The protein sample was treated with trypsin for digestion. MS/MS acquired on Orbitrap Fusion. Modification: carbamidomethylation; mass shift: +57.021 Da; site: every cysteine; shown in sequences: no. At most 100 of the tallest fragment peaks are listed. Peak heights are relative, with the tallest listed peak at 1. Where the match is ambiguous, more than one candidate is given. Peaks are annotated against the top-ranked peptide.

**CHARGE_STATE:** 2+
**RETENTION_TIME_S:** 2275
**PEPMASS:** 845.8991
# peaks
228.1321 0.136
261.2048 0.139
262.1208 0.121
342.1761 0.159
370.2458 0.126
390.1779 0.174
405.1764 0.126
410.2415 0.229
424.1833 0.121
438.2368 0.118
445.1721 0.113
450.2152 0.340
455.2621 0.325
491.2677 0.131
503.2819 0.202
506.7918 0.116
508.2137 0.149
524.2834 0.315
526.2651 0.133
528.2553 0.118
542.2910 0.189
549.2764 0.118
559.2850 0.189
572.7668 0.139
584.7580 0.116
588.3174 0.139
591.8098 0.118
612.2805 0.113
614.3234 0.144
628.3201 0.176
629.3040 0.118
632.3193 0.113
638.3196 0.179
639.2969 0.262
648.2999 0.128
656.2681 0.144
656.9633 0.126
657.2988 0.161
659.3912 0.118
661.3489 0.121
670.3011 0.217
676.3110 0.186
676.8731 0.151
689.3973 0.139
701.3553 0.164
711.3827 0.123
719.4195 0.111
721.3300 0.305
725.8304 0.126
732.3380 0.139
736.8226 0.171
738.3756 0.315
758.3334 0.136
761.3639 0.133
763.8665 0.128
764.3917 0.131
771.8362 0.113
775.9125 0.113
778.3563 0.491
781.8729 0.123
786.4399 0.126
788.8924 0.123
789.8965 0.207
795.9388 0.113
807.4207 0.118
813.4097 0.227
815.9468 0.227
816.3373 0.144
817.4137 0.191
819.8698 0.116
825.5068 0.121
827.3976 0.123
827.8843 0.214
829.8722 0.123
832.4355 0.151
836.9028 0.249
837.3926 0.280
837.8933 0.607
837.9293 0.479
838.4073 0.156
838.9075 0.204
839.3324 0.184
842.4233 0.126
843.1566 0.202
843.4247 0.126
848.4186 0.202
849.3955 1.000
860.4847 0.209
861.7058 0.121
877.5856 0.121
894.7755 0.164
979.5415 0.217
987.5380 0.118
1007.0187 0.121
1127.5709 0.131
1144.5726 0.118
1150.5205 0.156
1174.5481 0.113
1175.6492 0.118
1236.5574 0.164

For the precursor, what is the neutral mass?
Evaluating 2 × (m/z − 1.00728) gives 1689.784 Da.

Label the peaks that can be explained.
y4	450.2152
y7	721.3300
y8	778.3563
y9	849.3955
y12	1236.5574
y14++	732.3380
y15++	788.8924
b3	228.1321
b4	342.1761
b5	455.2621
b6	542.2910
b8	842.4233
b5-NH3	438.2368
b6-H2O	524.2834
b7-H2O	638.3196
prec-H2O++	836.9028
prec-NH3++	837.3926
b8 isotope	843.4247

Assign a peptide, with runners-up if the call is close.
GGLNLSNWAGGDVSDTK
Estimated confidence: 99%

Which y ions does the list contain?
y4, y7, y8, y9, y12, y14 and y15.

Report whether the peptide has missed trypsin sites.
There are none.